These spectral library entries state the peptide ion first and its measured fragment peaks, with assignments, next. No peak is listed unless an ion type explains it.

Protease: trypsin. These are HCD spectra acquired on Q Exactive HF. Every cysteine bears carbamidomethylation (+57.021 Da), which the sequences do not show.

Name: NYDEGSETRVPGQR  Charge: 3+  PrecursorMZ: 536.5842
136.076 <52> "imm. Y"
175.119 <24> "y1"
250.118 <47> "a2"
278.113 <8> "b2"
407.238 <22> "y7++"
457.252 <16> "y4"
471.758 <7> "y8++"
543.786 <43> "y10++"
599.303 <12> "y11-H2O++"
608.309 <56> "y11++"
656.817 <7> "y12-H2O++"
657.316 <8> "y12-H2O++ iso1"
665.821 <100> "y12++"
747.352 <14> "y13++"
Certainty: 0.99